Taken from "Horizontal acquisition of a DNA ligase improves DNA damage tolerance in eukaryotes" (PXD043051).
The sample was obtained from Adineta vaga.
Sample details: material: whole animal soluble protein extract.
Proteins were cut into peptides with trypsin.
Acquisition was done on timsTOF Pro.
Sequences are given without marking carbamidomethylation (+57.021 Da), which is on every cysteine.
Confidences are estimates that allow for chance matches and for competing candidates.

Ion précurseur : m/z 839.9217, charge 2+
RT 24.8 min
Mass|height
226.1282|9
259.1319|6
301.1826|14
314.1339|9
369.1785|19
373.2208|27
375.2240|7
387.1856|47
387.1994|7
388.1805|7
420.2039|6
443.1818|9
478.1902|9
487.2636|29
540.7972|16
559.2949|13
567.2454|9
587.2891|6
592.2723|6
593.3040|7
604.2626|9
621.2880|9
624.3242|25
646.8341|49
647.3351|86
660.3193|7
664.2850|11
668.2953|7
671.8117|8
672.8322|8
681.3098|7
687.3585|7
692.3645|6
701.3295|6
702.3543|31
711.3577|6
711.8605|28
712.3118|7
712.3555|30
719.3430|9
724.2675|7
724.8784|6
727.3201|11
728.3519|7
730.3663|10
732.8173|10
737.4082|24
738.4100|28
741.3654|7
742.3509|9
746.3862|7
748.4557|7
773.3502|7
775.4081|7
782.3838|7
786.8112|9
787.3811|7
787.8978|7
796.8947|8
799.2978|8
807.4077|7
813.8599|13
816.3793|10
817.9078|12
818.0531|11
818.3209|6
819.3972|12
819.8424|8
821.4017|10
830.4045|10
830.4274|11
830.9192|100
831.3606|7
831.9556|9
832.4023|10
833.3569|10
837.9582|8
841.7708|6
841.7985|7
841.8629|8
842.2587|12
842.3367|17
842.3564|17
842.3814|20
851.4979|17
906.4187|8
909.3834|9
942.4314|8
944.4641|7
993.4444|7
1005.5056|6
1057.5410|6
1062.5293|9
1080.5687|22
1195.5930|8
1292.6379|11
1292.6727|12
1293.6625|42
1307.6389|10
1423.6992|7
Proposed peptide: EKEPDSE(me)ILHNPTR - 85%
Modifications: methylation on E7
Matched intensity: 33%
Bond coverage: 10 of 13
Neutral mass: 1677.829 Da
Peak identities: y(3) 373.22; y(4) 487.26; y(5) 624.32; y(6) 737.41; y(9) 1080.57; y(9)(2+) 540.80; y(10) 1195.59; y(11) 1292.67; y(11)(2+) 646.83; y(12)(2+) 711.36; y(13)(2+) 775.41; b(3) 387.19; b(8) 942.43; b(12)(2+) 702.35; b(3)-H2O 369.18; b(6)-H2O 668.30; p-H2O(2+) 830.92; PDSE(me) internal 443.18